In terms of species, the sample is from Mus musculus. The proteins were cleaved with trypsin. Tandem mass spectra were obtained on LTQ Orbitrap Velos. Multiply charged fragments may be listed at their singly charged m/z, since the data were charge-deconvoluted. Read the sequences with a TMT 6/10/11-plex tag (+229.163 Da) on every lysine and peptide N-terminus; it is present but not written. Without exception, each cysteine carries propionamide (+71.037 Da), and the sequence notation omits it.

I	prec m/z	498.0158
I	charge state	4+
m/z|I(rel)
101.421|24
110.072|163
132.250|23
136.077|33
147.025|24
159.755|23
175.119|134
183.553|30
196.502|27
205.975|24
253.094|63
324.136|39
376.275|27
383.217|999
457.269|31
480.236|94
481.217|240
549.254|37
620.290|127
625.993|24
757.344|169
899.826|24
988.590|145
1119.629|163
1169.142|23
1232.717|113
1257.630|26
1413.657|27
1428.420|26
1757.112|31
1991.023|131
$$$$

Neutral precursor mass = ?
With 1.00728 as the proton mass, (m/z − 1.00728) × 4 = 1988.034 Da.

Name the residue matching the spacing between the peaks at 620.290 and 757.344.
A gap of 137.054 fits histidine (H), residue mass 137.059.

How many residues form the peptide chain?
Number of residues: 13.

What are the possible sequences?
KTANDMIHAENMR
Posterior probability: 99%

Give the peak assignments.
175.119 (y1), 549.254 (y4), 620.290 (y5), 757.344 (y6), 988.590 (b5), 1119.629 (b6), 1232.717 (b7), 457.269 (b8^3), 110.072 (Imm-H)